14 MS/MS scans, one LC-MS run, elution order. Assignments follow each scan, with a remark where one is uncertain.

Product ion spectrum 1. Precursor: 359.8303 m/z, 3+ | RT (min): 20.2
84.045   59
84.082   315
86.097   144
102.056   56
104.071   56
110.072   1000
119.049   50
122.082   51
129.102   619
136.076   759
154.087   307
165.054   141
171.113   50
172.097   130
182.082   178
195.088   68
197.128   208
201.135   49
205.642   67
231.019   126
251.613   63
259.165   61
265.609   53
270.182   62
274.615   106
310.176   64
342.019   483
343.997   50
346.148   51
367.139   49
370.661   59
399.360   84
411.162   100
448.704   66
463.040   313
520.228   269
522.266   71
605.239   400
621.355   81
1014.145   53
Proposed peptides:
- HTDGHGYKY, probability 85%
Fragment matches: [(182.08, "y(1)"), (310.18, "y(2)"), (411.16, "b(4)"), (274.62, "b(5)^2"), (605.24, "b(6)"), (448.70, "b(8)^2"), (265.61, "b(5)-H2O^2"), (367.14, "internal DGHG"), (84.08, "imm(K-NH3)"), (110.07, "imm(H)"), (136.08, "imm(Y)")]

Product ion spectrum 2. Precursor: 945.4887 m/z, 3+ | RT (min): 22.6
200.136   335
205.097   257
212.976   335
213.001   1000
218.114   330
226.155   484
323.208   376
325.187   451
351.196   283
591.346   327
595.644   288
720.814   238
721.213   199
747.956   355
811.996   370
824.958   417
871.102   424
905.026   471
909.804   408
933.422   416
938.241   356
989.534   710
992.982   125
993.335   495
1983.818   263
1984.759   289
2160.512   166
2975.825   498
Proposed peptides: no confident match

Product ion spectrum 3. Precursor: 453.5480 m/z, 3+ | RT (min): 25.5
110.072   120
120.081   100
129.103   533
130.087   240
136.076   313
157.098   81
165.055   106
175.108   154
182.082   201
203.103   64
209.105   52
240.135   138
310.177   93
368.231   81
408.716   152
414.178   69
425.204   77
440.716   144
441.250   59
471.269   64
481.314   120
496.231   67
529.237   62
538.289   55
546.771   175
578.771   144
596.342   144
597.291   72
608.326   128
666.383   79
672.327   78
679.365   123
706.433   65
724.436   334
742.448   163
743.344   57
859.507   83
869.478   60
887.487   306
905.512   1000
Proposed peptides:
- TTFEHAHNM[Oxidation]RV, probability 90%
Fragment matches: [(672.33, "y(5)"), (440.72, "y(7)^2"), (578.77, "y(9)^2"), (203.10, "b(2)"), (471.27, "y(4)-CH4SO"), (608.33, "y(5)-CH4SO"), (679.37, "y(6)-CH4SO"), (408.72, "y(7)-CH4SO^2"), (496.23, "y(8)-H2O^2"), (546.77, "y(9)-CH4SO^2"), (175.11, "a(2)"), (110.07, "imm(H)"), (120.08, "imm(F)")]

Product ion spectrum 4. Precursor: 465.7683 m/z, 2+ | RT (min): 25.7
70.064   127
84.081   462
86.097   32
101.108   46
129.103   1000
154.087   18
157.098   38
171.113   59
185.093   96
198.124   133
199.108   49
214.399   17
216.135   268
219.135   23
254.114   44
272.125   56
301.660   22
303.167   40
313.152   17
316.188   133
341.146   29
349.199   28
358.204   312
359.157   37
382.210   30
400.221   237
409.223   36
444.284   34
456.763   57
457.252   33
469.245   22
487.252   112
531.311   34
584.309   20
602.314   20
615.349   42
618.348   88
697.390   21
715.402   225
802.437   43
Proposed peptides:
- KSPSSKPSL, probability 99%
Fragment matches: [(219.14, "y(2)"), (316.19, "y(3)"), (444.28, "y(4)"), (531.31, "y(5)"), (618.35, "y(6)"), (715.40, "y(7)"), (358.20, "y(7)^2"), (802.44, "y(8)"), (216.14, "b(2)"), (400.22, "b(4)"), (487.25, "b(5)"), (615.35, "b(6)"), (697.39, "y(7)-H2O"), (349.20, "y(7)-H2O^2"), (198.12, "b(2)-H2O"), (199.11, "b(2)-NH3"), (382.21, "b(4)-H2O"), (469.25, "b(5)-H2O"), (101.11, "a(1)"), (456.76, "p-H2O^2"), (457.25, "p-NH3^2"), (157.10, "internal SP-CO"), (185.09, "internal SP"), (254.11, "internal SPS-H2O"), (272.13, "internal SPS"), (303.17, "internal SSK"), (359.16, "internal SPSS"), (584.31, "internal PSSKPS"), (70.06, "imm(P)"), (84.08, "imm(K-NH3)"), (86.10, "imm(L/I)")]

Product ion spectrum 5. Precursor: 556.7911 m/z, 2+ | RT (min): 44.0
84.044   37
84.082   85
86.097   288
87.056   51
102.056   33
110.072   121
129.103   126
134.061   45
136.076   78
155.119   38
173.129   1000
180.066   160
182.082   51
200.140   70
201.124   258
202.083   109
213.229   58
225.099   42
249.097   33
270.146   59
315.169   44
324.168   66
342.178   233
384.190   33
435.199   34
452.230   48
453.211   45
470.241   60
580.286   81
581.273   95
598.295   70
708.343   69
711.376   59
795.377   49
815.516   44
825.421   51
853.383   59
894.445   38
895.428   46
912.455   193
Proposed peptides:
- SLSNIQQHSV, probability 99%
Fragment matches: [(342.18, "y(3)"), (470.24, "y(4)"), (598.30, "y(5)"), (711.38, "y(6)"), (825.42, "y(7)"), (912.46, "y(8)"), (201.12, "b(2)"), (324.17, "y(3)-H2O"), (452.23, "y(4)-H2O"), (453.21, "y(4)-NH3"), (580.29, "y(5)-H2O"), (581.27, "y(5)-NH3"), (894.45, "y(8)-H2O"), (895.43, "y(8)-NH3"), (270.15, "b(3)-H2O"), (384.19, "b(4)-H2O"), (173.13, "a(2)"), (202.08, "internal SN"), (225.10, "internal HS"), (315.17, "internal LSN"), (84.04, "imm(Q-NH3)"), (86.10, "imm(L/I)"), (87.06, "imm(N)"), (110.07, "imm(H)")]

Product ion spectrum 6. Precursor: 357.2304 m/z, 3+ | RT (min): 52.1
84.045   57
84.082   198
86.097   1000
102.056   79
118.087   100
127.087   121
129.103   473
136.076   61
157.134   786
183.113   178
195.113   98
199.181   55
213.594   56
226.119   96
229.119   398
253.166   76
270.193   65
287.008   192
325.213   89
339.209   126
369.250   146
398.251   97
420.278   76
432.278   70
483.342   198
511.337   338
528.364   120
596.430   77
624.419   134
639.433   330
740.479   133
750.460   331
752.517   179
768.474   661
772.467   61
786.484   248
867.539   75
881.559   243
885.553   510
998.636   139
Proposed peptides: no peptide assigned

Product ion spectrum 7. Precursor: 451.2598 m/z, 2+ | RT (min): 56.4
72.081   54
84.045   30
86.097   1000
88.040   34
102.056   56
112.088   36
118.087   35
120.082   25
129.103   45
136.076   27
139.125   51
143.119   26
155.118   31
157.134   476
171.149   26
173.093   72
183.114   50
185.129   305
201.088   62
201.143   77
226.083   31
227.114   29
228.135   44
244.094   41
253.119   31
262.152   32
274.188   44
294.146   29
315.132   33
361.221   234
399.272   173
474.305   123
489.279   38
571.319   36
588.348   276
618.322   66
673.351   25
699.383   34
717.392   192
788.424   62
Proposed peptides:
- LAENISRV, probability 99%
Fragment matches: [(118.09, "y(1)"), (274.19, "y(2)"), (361.22, "y(3)"), (474.31, "y(4)"), (588.35, "y(5)"), (717.39, "y(6)"), (788.42, "y(7)"), (185.13, "b(2)"), (571.32, "y(5)-NH3"), (699.38, "y(6)-H2O"), (157.13, "a(2)"), (173.09, "internal AE-CO"), (201.09, "internal AE"), (226.08, "internal EN-H2O"), (228.14, "internal NI"), (244.09, "internal EN"), (315.13, "internal AEN"), (72.08, "imm(V)"), (84.05, "imm(E-H2O)"), (86.10, "imm(L/I)"), (102.06, "imm(E)"), (112.09, "imm(R-NH3)")]

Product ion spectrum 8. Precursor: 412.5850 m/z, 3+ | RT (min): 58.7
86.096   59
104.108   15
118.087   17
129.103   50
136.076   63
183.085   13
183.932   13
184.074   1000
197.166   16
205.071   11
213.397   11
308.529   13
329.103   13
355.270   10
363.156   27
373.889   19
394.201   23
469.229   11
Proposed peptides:
- KILSTGKYLNV, probability 60%
Fragment matches: [(118.09, "y(1)"), (355.27, "b(3)"), (86.10, "imm(L/I)"), (136.08, "imm(Y)")]

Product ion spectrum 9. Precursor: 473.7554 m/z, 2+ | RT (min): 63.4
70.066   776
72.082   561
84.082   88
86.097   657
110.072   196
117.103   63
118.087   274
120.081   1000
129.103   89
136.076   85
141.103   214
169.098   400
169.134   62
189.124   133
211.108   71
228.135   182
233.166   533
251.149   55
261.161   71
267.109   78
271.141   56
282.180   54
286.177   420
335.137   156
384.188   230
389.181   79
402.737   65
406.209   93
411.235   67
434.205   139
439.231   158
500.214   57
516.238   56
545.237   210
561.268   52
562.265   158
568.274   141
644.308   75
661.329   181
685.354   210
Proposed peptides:
- VQYGNVPAV, probability 95%
Fragment matches: [(118.09, "y(1)"), (189.12, "y(2)"), (286.18, "y(3)"), (228.14, "b(2)"), (562.27, "b(5)"), (661.33, "b(6)"), (211.11, "b(2)-NH3"), (545.24, "b(5)-NH3"), (644.31, "b(6)-NH3"), (271.14, "internal GNV"), (335.14, "internal YGN"), (434.21, "internal YGNV"), (70.07, "imm(P)"), (72.08, "imm(V)"), (136.08, "imm(Y)")]

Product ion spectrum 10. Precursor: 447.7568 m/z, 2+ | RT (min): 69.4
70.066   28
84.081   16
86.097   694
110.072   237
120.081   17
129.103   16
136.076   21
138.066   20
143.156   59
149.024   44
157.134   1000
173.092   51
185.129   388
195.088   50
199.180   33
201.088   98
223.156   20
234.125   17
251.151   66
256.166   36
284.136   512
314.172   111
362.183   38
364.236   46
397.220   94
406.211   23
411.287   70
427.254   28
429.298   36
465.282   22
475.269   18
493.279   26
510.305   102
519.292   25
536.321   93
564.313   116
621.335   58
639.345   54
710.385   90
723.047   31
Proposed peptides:
- ALAELLHGA, probability 90%
Fragment matches: [(284.14, "y(3)"), (397.22, "y(4)"), (510.31, "y(5)"), (639.35, "y(6)"), (710.39, "y(7)"), (185.13, "b(2)"), (256.17, "b(3)"), (621.34, "y(6)-H2O"), (157.13, "a(2)"), (173.09, "internal AE-CO"), (195.09, "internal HG"), (201.09, "internal AE"), (223.16, "internal LH-CO"), (251.15, "internal LH"), (314.17, "internal LAE"), (364.24, "internal LLH"), (427.25, "internal LAEL"), (493.28, "internal ELLH"), (86.10, "imm(L/I)"), (110.07, "imm(H)")]

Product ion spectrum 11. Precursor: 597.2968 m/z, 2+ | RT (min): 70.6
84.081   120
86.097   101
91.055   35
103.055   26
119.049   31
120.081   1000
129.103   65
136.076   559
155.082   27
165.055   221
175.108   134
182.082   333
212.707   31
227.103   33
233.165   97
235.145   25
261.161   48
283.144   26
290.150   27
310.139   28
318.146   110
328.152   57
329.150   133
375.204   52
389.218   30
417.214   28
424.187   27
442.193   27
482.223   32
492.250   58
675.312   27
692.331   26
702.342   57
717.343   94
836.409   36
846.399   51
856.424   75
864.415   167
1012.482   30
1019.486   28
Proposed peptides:
- FINPETPGYVG, probability 80%
Fragment matches: [(175.11, "y(2)"), (492.25, "y(5)"), (261.16, "b(2)"), (375.20, "b(3)"), (702.34, "b(6)"), (856.42, "b(8)"), (1019.49, "b(9)"), (233.17, "a(2)"), (155.08, "internal PG"), (227.10, "internal PE"), (310.14, "internal PET-H2O"), (318.15, "internal PGY"), (328.15, "internal PET"), (417.21, "internal PGYV"), (442.19, "internal NPET"), (482.22, "internal PETPG"), (86.10, "imm(L/I)"), (120.08, "imm(F)"), (136.08, "imm(Y)")]

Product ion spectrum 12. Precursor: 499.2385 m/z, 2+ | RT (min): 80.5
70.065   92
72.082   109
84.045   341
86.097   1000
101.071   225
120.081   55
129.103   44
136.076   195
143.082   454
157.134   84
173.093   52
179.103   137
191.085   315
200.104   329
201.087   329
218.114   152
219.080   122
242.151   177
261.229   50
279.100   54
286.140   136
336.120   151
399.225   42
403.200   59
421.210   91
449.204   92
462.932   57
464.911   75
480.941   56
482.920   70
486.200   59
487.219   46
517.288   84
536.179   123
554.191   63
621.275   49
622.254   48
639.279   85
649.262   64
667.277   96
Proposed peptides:
- SMYDGLLQA, probability 99%
Fragment matches: [(218.11, "y(2)"), (219.08, "b(2)"), (554.19, "b(5)"), (667.28, "b(6)"), (200.10, "y(2)-H2O"), (201.09, "y(2)-NH3"), (536.18, "b(5)-H2O"), (649.26, "b(6)-H2O"), (191.09, "a(2)"), (639.28, "a(6)"), (242.15, "internal LQ"), (279.10, "internal YD"), (286.14, "internal DGL"), (336.12, "internal YDG"), (399.23, "internal DGLL"), (449.20, "internal YDGL"), (84.05, "imm(Q-NH3)"), (86.10, "imm(L/I)"), (101.07, "imm(Q)"), (136.08, "imm(Y)")]

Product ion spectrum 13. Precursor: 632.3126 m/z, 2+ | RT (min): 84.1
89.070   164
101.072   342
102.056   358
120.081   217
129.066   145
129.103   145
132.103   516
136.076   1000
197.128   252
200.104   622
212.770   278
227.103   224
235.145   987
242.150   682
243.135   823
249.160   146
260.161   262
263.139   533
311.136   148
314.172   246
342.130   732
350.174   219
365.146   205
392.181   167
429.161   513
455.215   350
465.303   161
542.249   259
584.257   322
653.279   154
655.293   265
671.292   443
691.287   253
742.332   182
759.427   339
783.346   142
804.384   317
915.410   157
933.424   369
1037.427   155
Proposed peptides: no peptide assigned

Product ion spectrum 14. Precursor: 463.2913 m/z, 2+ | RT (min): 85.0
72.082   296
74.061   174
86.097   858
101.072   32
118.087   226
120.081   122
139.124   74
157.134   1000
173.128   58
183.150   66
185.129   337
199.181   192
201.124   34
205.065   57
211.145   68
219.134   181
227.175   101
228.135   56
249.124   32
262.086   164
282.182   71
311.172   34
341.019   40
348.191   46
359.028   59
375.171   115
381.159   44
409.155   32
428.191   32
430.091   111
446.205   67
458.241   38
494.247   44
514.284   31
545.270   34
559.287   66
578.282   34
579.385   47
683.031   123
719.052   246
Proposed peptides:
- LLAPLAQTV, probability 75%
Fragment matches: [(118.09, "y(1)"), (219.13, "y(2)"), (227.18, "b(2)"), (579.39, "b(6)"), (201.12, "y(2)-H2O"), (514.28, "y(5)-NH3"), (199.18, "a(2)"), (282.18, "internal LAP"), (72.08, "imm(V)"), (74.06, "imm(T)"), (86.10, "imm(L/I)"), (101.07, "imm(Q)")]

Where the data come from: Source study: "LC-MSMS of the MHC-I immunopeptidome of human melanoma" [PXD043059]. organism=Homo sapiens. Recorded for this sample: extract: MHC class I immunoprecipitated peptides. No protease digestion was performed before the peptides were measured. MS used: orbitrap.